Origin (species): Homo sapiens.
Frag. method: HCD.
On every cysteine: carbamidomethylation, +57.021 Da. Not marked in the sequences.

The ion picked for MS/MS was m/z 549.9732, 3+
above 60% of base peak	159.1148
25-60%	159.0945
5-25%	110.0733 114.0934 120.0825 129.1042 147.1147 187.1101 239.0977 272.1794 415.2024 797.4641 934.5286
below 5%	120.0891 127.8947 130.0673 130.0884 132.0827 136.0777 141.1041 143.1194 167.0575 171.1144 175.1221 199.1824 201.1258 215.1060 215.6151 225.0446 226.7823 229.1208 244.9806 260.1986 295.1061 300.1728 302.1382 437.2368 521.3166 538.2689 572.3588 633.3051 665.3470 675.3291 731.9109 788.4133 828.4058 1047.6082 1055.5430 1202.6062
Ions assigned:
y1 +K 147.1147
y2 +L 260.1986
y4 +NF 521.3166
y6 +YI 797.4641
y7 +H 934.5286
y8 +I 1047.6082
b2 +SV 187.1101
b3 +D 302.1382
y1-H2O 129.1042
y1-NH3 130.0884
a2 159.1148
internal DL-CO 201.1258
internal VD 215.1060
internal DL 229.1208
internal LW-CO 272.1794
internal LW 300.1728
internal DLW 415.2024
internal WIH 437.2368
internal YINF 538.2689
imm. H 110.0733
imm. F 120.0825
imm. Y 136.0777
imm. W 159.0945
Rank 1: SVDLWIHYINFLK, very strong
Modifications: none | Precursor error: +9.5 ppm | Matched intensity: 79% | Bond coverage: 8 of 12 | Taxon: Homo sapiens | Observed mass: 1646.898 Da | Residues the ladder does not order: S1-V2, L4-W5, Y8-I9, N10-F11